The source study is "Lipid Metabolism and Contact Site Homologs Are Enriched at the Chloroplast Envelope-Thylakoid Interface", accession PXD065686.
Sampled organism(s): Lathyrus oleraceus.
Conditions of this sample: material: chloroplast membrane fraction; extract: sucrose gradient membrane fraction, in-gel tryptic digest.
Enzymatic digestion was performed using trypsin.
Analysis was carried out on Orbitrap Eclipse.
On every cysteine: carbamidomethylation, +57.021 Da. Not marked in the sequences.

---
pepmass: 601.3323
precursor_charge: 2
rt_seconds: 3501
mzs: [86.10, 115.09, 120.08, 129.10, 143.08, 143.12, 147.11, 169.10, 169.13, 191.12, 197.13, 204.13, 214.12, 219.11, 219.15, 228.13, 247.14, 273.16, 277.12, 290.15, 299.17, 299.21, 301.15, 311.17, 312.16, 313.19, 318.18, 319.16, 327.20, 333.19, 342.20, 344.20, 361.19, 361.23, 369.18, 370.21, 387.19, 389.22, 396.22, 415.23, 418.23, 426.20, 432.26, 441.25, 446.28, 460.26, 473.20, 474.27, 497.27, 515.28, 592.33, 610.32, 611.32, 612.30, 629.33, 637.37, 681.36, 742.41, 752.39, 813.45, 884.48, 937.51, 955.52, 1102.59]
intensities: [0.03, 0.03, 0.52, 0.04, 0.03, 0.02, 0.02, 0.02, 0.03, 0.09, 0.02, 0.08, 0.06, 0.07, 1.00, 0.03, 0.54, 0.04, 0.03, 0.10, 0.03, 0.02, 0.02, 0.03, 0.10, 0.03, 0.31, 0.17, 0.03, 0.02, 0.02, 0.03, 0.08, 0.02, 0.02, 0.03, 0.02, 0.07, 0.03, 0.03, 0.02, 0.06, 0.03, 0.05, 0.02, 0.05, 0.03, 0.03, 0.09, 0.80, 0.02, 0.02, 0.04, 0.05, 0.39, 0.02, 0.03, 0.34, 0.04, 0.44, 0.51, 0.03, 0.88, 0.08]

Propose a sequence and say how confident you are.
VFAAALNPVDGK
Chance of being right: 99%

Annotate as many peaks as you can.
a2+	219.15
y10+	955.52
y5+	515.28
b2+	247.14
immonium F	120.08
y9+	884.48
y8+	813.45
y6+	629.33
y7+	742.41
b3+	318.18
y3+	319.16
FAA internal	290.15
PVD internal	312.16
y5-H2O+	497.27
FA-CO internal	191.12
y2+	204.13
FAAA internal	361.19
y11+	1102.59
FA internal	219.11
b4+	389.22
NPVD internal	426.20
AAA internal	214.12
y6-NH3+	612.30
b5+	460.26
y1-H2O+	129.10
y6-H2O+	611.32
LN internal	228.13
NPV internal	311.17
AA internal	143.08
AA-CO internal	115.09
a5+	432.26
immonium L/I	86.10
ALN internal	299.17
AALN internal	370.21
y10-H2O+	937.51
ALNP internal	396.22
AAAL internal	327.20
PV-CO internal	169.13
y4+	418.23
PVDG internal	369.18
PV internal	197.13
y3-H2O+	301.15
parent-H2O++	592.33
y1+	147.11
a4+	361.23

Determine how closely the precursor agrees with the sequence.
By calculation the m/z is 601.3324, which means an error of -0.2 ppm.

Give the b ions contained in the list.
b2, b3, b4 and b5.

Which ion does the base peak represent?
The ion a2+ accounts for m/z 219.15: the first 2 residues (VF), charge 1+, minus CO.

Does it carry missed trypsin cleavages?
There are none.